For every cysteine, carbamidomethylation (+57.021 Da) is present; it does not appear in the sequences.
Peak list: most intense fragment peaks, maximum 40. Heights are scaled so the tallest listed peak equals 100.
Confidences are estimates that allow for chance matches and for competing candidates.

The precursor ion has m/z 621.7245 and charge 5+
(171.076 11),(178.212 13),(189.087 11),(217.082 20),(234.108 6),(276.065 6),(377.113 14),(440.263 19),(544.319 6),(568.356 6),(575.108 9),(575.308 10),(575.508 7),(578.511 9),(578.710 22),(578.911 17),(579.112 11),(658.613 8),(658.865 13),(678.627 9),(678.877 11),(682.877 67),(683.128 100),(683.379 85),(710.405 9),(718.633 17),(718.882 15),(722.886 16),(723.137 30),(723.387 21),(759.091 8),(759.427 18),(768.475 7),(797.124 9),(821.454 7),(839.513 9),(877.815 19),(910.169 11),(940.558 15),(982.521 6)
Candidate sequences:
1. TDCPGDALFHLLRTWPHFTATVKPRPA (90%)
Modifications: only the fixed ones
Precursor error: +1.5 ppm
Intensity explained: 31%
Bonds covered: 10 of 26
Specificity: one end was not made by the enzyme
Fragment assignments: y25^5+ M+1 = 578.710, b2 = 217.082, y4 = 440.263, y23^3+ = 877.815, y19^3+ M+1 = 759.427, y25^5+ M+2 = 578.911, y9 = 940.558, b3 = 377.113, y25^5+ M+3 = 579.112, a2 = 189.087, y24^3+ = 910.169, y8 = 839.513, y25^5+ = 578.511, y19^3+ = 759.091, y7 = 768.475, y5 = 568.356, y10^2+ = 544.319

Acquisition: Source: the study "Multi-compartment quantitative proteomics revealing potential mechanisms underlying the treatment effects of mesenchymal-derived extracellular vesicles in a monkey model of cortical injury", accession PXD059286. The sample was obtained from Macaca mulatta. Conditions of this sample: material: depleted plasma; health: cortical injury of primary motor cortex; time: 14 days after injury (before second infusion). Cleavage enzyme: trypsin. Instrument: Orbitrap Fusion Lumos, HCD.